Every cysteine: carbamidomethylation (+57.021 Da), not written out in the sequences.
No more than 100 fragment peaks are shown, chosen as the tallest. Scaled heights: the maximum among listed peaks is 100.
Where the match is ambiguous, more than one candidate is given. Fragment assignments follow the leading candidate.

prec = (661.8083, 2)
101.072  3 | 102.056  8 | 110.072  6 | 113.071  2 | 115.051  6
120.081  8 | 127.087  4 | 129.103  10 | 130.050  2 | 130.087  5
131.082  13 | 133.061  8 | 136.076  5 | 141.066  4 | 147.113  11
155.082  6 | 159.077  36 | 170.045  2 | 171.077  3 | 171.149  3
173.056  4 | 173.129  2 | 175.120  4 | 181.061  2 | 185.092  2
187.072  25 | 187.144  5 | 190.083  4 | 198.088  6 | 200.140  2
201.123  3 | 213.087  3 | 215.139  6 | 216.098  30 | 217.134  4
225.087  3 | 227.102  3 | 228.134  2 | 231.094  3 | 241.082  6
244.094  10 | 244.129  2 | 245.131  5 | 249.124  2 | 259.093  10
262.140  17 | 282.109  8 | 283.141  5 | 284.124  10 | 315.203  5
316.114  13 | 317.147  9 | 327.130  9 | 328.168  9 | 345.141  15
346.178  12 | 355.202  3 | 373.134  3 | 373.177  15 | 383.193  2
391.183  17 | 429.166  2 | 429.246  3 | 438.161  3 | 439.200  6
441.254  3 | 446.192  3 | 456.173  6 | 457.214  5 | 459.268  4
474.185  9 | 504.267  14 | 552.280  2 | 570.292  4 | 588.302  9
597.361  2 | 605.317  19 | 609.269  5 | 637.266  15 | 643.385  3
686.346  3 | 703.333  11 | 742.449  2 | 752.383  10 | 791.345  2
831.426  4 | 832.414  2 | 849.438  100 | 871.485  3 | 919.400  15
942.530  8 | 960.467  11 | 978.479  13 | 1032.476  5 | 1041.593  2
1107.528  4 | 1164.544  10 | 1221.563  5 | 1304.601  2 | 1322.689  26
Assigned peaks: immonium E 102.056 | internal GG 115.051 | immonium F 120.081 | y1-H2O 129.103 | y1-NH3 130.087 | a2 131.082 | b2-H2O 141.066 | y1 147.113 | b2 159.077 | internal GE 187.072 | internal TI-CO 187.144 | b3-H2O 198.088 | internal TI 215.139 | b3 216.098 | internal PF-CO 217.134 | internal EP 227.102 | internal EE-H2O 241.082 | internal GGE 244.094 | y2-H2O 244.129 | internal PF 245.131 | internal FT 249.124 | internal EE 259.093 | y2 262.140 | internal GEE 316.114 | a4 317.147 | b4-H2O 327.130 | internal PFT-H2O 328.168 | b4 345.141 | internal PFT 346.178 | internal GGEE 373.134 | y3-H2O 373.177 | y3 391.183 | a5 446.192 | b5-H2O 456.173 | b5 474.185 | y4 504.267 | internal PFTIE 588.302 | y5 605.317 | internal PFTIED 703.333 | y6 752.383 | y7-H2O 831.426 | y7-NH3 832.414 | y7 849.438 | y8-H2O 960.467 | y8 978.479 | y9 1107.528 | y10 1164.544 | y11 1221.563
Proposed sequence: TGGEEPFTIEDK (0.99)
Elemental formula: C57H87N13O23 | Calculated mass: 1321.6038 Da | Error: -1.3 ppm | Bond coverage: 11 of 11 | Organism: Sordaria macrospora | Order not fixed by the main ion series: none

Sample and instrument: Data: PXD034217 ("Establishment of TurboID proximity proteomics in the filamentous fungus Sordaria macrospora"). The sample was prepared from Sordaria macrospora. Protease used: trypsin. Data were collected on Q Exactive HF. Fragment peaks have been charge-reduced to 1+ wherever their charge could be determined.